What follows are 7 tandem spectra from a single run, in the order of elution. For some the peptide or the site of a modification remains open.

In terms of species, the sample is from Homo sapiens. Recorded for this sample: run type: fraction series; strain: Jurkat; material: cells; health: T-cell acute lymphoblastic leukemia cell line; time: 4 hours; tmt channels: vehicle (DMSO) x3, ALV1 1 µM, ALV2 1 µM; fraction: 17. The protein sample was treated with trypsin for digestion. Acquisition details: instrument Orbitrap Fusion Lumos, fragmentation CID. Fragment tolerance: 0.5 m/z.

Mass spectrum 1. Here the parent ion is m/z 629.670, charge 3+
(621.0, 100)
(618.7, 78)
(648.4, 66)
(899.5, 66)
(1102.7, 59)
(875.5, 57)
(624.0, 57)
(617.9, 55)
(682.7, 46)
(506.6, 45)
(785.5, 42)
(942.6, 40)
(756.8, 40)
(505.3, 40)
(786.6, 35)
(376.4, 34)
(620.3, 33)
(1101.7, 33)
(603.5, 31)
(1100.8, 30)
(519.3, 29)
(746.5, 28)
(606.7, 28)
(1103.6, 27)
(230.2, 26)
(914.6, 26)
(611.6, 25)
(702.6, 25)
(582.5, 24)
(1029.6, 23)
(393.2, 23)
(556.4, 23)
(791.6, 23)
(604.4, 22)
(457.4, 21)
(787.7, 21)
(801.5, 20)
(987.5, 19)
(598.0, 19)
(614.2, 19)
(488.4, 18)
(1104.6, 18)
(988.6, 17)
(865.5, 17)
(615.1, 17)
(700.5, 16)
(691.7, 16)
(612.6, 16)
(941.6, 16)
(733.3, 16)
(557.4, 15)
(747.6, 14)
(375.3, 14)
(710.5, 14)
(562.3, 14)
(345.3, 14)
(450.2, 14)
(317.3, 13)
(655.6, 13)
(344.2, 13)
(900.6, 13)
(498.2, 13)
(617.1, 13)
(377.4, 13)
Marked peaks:
y3 +SLR: 375.3
y4 +L: 488.4
y5 +C[+57.0215]: 648.4
y6 +H: 785.5
y6^2: 393.2
y7 +N: 899.5
y7^2: 450.2
b3 +[+229.1629]-TST: 519.3
b5 +IN: 746.5
b6 +E: 875.5
b8 +LN: 1102.7
b9^2 +H: 620.3
b10^2 +C[+57.0215]: 700.5
b11^2 +L: 756.8
b9-18^2: 611.6
b12-18^2: 791.6
precursor-18^3: 624.0
b5 isotope: 747.6
y7 isotope: 900.6
b8 isotope: 1103.6
Hits: {"[+229.1629]-TSTINELNHC[+57.0215]LSLR": 0.99}
Modifications: a TMT 6/10/11-plex tag on the N-terminus and carbamidomethylation on C10
Specificity: one end was not made by the enzyme

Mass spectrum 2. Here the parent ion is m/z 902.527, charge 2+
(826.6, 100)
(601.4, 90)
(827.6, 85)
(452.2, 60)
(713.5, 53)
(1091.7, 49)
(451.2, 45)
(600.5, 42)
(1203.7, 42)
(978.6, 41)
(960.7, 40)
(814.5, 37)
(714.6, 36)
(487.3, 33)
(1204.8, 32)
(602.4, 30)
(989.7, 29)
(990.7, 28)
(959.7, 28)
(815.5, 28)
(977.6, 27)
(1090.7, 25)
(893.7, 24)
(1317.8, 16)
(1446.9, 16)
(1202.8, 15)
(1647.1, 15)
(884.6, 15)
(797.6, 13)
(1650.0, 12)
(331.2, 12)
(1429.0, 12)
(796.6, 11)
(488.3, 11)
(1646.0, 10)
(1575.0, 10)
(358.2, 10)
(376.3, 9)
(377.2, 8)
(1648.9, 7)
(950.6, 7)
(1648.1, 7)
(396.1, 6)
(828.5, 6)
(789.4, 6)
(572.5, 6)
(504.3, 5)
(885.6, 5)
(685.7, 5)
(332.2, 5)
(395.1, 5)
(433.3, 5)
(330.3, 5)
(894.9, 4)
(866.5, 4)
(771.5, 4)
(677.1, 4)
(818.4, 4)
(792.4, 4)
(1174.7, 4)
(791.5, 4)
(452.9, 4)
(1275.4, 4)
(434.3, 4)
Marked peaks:
y1 +K[+229.1629]: 376.3
y2 +Q: 504.3
y3 +P: 601.4
y5 +PQ: 826.6
y6 +Y: 989.7
y7 +T: 1090.7
y8 +I: 1203.7
b1 +[+229.1629]-Q: 358.2
b2 +E: 487.3
b3 +L: 600.5
b4 +I: 713.5
b5 +T: 814.5
b6 +Y: 977.6
b8 +PQ: 1202.8
b5-18: 796.6
b5-17: 797.6
b6-18: 959.7
a1: 330.3
a3: 572.5
a8: 1174.7
b2 isotope: 488.3
y3 isotope: 602.4
y8 isotope: 1204.8
Hits: {"[+229.1629]-QELITYPQPQK[+229.1629] with an M+1 precursor": 0.95}
Modifications: a TMT 6/10/11-plex tag on the N-terminus and a TMT 6/10/11-plex tag on K11

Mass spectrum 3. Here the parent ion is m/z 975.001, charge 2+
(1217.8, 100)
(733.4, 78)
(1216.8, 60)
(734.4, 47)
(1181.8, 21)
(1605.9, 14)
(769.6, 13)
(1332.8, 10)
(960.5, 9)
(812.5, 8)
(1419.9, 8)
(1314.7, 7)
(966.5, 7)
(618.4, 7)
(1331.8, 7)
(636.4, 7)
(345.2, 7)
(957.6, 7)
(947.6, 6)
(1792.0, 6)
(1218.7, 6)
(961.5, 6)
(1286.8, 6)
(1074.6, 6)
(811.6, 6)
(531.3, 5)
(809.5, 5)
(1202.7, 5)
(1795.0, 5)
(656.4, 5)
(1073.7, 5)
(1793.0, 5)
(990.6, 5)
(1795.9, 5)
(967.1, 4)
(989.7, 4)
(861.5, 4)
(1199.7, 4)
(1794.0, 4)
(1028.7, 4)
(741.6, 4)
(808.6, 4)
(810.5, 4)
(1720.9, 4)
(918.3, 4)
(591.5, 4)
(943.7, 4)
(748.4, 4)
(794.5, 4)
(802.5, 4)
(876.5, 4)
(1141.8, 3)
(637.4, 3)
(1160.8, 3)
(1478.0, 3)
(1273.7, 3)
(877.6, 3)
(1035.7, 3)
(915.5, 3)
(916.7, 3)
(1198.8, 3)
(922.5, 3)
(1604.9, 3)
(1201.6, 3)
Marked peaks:
y7: 748.4
y8 +Q: 876.5
y9 +L: 989.7
y12 +GAV: 1216.8
y15 +WSN[+0.9840]: 1604.9
b1 +[+229.1629]-D: 345.2
b2 +W: 531.3
b3 +S: 618.4
b4 +N[+0.9840]: 733.4
b6 +GA: 861.5
b7 +V: 960.5
b8 +L: 1073.7
b9 +Q: 1201.6
y11-18: 1141.8
y12-18: 1198.8
y12-17: 1199.7
y13-17: 1314.7
b4 isotope: 734.4
b7 isotope: 961.5
Hits: {"[+229.1629]-DWSN[+0.9840]GAVLQASSQLSR": 0.99}
Modifications: a TMT 6/10/11-plex tag on the N-terminus and deamidation on N4

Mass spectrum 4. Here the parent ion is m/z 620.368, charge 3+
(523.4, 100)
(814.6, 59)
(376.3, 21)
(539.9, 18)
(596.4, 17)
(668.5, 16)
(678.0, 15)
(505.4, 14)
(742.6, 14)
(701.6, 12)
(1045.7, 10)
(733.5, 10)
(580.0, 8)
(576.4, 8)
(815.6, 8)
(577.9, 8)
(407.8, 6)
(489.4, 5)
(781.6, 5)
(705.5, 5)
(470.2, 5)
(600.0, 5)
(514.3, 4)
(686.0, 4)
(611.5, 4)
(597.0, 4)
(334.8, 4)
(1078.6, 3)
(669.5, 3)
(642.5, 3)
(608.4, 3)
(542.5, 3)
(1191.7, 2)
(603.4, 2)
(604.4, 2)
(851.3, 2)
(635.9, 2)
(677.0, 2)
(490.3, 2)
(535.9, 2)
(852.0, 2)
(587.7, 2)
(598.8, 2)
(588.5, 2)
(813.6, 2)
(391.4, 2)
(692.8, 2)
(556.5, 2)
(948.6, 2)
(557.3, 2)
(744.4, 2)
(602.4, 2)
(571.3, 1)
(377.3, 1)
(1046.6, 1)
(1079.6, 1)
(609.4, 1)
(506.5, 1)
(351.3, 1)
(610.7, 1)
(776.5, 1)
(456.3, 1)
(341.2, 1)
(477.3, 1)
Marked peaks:
y1 +K[+229.1629]: 376.3
y2 +L: 489.4
y3 +S: 576.4
y4 +E: 705.5
y7 +N[+0.9840]GA: 948.6
y8 +P: 1045.7
y8^2: 523.4
y9^2 +L: 580.0
b5: 701.6
b6 +L: 814.6
b9^2 +PN[+0.9840]G: 542.5
b10^2 +A: 577.9
b11^2 +E: 642.5
b12^2 +S: 686.0
b13^2 +L: 742.6
b12-18^2: 677.0
b13-18^2: 733.5
y1 isotope: 377.3
y2 isotope: 490.3
y8 isotope: 1046.6
Hits: {"[+229.1629]-LASSILPN[+0.9840]GAESLK[+229.1629]": 0.95}
Modifications: a TMT 6/10/11-plex tag on the N-terminus, deamidation on N8 and a TMT 6/10/11-plex tag on K14

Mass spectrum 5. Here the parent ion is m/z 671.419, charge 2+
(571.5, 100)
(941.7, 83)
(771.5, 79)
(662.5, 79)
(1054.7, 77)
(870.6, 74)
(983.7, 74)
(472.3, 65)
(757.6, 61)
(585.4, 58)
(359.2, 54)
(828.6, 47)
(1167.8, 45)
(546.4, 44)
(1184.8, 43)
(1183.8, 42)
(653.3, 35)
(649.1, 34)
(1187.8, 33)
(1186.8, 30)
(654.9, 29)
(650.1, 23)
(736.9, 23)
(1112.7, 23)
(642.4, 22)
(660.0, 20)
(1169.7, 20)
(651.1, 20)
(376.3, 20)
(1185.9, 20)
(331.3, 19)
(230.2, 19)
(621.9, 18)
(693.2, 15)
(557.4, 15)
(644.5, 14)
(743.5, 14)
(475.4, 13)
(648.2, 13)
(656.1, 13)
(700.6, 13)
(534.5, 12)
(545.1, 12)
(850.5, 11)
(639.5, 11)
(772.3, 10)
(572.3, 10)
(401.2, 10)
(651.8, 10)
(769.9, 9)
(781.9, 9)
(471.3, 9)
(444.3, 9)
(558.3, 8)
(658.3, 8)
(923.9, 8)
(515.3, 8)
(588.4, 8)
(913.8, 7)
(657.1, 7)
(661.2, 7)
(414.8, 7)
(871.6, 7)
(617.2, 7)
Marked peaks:
y3 +LLR: 401.2
y5 +GL: 571.5
y6 +Q[+0.9840]: 700.6
y7 +G: 757.6
y8 +L: 870.6
y9 +L: 983.7
b1 +[+229.1629]-E: 359.2
b2 +L: 472.3
b3 +L: 585.4
b4 +G: 642.4
b5 +Q[+0.9840]: 771.5
b6 +G: 828.6
b7 +L: 941.7
b8 +L: 1054.7
b9 +L: 1167.8
a1: 331.3
a2: 444.3
a3: 557.4
a5: 743.5
precursor-18^2: 662.5
y5 isotope: 572.3
y8 isotope: 871.6
Hits: {"[+229.1629]-ELLGQ[+0.9840]GLLLR": 0.99}
Modifications: a TMT 6/10/11-plex tag on the N-terminus and deamidation on Q5

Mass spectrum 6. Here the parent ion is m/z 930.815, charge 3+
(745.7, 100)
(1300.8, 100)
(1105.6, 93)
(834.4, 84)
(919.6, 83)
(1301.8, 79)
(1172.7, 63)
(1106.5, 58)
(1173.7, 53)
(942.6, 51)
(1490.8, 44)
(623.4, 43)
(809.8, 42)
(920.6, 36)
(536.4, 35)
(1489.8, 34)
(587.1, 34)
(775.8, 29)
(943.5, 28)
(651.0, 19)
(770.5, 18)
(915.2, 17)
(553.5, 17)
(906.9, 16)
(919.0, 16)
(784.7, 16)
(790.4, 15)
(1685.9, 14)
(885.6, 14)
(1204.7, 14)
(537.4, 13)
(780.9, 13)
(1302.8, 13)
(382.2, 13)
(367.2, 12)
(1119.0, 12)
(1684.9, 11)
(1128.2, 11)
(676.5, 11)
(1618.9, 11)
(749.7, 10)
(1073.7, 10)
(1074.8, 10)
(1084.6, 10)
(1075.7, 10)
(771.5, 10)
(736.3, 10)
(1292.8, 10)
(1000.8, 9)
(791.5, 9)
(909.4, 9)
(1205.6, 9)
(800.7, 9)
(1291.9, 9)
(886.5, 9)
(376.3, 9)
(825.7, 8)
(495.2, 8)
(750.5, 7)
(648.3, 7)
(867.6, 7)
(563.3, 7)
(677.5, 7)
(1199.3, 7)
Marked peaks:
y1 +K[+229.1629]: 376.3
y2 +C[+57.0215]: 536.4
y3 +S: 623.4
y4 +F: 770.5
y5 +D: 885.6
y6 +G: 942.6
y7 +Y: 1105.6
y7^2: 553.5
y8 +V: 1204.7
y11 +PTS: 1489.8
y11^2: 745.7
y12^2 +Q: 809.8
y16^2: 1000.8
b3 +[+229.1629]-GYL: 563.3
b4 +L: 676.5
b5 +N: 790.4
b6 +E: 919.6
b8 +PG: 1073.7
b9 +V: 1172.7
b9^2: 587.1
b10 +Q: 1300.8
b10^2: 651.0
b14: 1684.9
y5-18: 867.6
y12-18^2: 800.7
b13-18^2: 784.7
b14-18^2: 834.4
y2 isotope: 537.4
y4 isotope: 771.5
b5 isotope: 791.5
y5 isotope: 886.5
b6 isotope: 920.6
y6 isotope: 943.5
y7 isotope: 1106.5
b9 isotope: 1173.7
y8 isotope: 1205.6
b10 isotope: 1301.8
b14 isotope: 1685.9
Hits: {"[+229.1629]-GYLLNEPGVQPTSVYGDFSC[+57.0215]K[+229.1629] with an M+1 precursor": 0.98}
Modifications: a TMT 6/10/11-plex tag on the N-terminus, carbamidomethylation on C20 and a TMT 6/10/11-plex tag on K21

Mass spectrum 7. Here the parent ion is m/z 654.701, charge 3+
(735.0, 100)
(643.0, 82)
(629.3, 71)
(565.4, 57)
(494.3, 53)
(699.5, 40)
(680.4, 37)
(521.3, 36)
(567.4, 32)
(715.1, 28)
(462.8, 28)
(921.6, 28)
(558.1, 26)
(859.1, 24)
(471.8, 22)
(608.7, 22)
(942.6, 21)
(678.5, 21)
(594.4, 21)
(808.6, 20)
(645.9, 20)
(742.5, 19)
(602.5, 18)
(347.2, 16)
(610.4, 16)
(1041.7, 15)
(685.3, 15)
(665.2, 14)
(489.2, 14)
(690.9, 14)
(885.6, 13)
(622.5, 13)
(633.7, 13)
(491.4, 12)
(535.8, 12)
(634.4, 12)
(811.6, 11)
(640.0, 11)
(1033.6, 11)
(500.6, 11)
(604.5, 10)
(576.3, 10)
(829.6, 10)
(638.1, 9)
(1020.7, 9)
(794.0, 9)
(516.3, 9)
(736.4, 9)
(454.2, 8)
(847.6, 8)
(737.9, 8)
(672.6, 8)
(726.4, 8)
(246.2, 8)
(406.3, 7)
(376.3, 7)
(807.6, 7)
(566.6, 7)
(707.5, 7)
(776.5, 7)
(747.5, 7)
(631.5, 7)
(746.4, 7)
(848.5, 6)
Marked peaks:
y2 +AR: 246.2
y3 +T: 347.2
y4 +F: 494.3
y5 +A: 565.4
y6 +L: 678.5
y7 +E: 807.6
y8 +N: 921.6
y9 +V: 1020.7
y10^2 +L: 567.4
b5: 742.5
b6 +S: 829.6
b7 +L: 942.6
b8 +V: 1041.7
b8^2: 521.3
b10^2 +NE: 643.0
b11^2 +L: 699.5
b12^2 +A: 735.0
b14^2 +FT: 859.1
b15-18^2: 885.6
b13^2 or y15-18^2: 808.6
y5 isotope: 566.6
Hits: {"[+229.1629]-VIGN[+0.9840]QSLVNELAFTAR": 0.50, "[+229.1629]-VIGNQ[+0.9840]SLVNELAFTAR": 0.40}
The site of the modification is ambiguous.